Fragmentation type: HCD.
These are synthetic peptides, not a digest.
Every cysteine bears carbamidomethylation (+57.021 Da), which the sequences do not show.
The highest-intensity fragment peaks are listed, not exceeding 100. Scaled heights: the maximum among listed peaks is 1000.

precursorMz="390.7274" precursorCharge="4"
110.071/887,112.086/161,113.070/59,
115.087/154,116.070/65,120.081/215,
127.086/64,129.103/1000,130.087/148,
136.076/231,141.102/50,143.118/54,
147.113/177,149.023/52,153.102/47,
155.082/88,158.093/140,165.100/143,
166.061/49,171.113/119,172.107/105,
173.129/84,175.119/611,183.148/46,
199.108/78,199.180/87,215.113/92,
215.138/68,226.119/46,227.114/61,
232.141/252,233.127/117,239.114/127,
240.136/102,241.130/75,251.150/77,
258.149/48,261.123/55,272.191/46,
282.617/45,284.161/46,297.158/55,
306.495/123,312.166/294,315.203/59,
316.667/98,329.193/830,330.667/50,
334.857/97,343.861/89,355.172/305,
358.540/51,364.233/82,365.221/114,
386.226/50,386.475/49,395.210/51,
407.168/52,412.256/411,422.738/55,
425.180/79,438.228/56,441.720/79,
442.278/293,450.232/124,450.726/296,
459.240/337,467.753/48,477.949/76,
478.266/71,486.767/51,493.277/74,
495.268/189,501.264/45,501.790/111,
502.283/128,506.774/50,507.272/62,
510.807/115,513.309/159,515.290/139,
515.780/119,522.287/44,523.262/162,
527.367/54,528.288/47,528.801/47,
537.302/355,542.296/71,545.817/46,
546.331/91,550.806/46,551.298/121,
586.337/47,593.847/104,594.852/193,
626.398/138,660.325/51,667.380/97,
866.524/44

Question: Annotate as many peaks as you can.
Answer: Imm-H = 110.071 | Imm-R-NH3 = 112.086 | internal-PG-CO = 127.086 | internal-PG = 155.082 | y(1)-NH3 = 158.093 | y(3)++ = 165.100 | y(1) = 175.119 | y(2)-NH3 = 215.113 | y(2) = 232.141 | internal-HT = 239.114 | y(3) = 329.193 | b(6)-NH3++ = 330.667 | b(3)-NH3 = 355.172 | p-H2O++++ = 386.226 | p-NH3++++ = 386.475 | y(4) = 442.278 | b(8)-NH3++ = 459.240 | b(8)++ = 467.753 | y(13)+++ = 477.949 | y(9)++ = 510.807 | y(5) = 513.309 | b(9)-H2O++ = 515.290 | b(9)-NH3++ = 515.780 | b(5)-NH3 = 523.262 | y(10)++ = 546.331 | b(10)-H2O++ = 550.806 | b(10)-NH3++ = 551.298 | y(11)-NH3++ = 586.337 | y(11)++ = 594.852 | y(6) = 626.398 | b(6)-NH3 = 660.325 | y(8)-NH3 = 866.524

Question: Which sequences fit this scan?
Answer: QSRPAHTRLALPGR
Confidence: very high

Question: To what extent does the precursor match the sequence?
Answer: The theoretical m/z is 390.7274, which gives an error of 0.0 ppm.

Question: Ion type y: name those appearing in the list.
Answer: y1, y2, y3, y4, y5, y6, y9, y10, y11 and y13.

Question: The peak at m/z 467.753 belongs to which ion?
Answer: m/z 467.753 is b(8)++: the first 8 residues (QSRPAHTR), charge 2+.

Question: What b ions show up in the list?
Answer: b8.